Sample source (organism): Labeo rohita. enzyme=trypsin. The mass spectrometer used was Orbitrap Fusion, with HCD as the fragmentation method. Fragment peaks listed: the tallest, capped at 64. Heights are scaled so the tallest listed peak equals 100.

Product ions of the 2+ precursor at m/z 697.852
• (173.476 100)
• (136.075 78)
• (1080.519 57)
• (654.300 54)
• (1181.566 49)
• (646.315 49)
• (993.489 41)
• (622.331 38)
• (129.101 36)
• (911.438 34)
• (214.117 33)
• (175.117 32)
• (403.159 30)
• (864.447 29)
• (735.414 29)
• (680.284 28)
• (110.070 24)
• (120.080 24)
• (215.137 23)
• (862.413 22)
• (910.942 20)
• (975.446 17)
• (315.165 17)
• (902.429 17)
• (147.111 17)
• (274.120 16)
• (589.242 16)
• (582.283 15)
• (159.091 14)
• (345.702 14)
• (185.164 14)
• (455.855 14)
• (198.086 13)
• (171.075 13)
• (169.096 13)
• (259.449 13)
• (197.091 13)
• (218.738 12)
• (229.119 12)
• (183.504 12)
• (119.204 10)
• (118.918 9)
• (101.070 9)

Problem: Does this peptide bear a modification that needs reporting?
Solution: Modifications to report: none.

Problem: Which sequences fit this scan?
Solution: VNTSEEIYNAVR, probability 99%

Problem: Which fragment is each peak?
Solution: 136.08 is imm Y | 175.12 is y1 | 197.09 is b2-NH3 | 214.12 is b2 | 315.17 is b3 | 582.28 is y10-H2O++ | 622.33 is y5 | 735.41 is y6 | 864.45 is y7 | 993.49 is y8 | 1080.52 is y9 | 1181.57 is y10

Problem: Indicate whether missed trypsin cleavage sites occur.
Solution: No missed sites.

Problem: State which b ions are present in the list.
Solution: b2 and b3.

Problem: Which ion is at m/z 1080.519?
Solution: mz=1080.519; ion=y9; description=the last 9 residues (SEEIYNAVR), charge 1+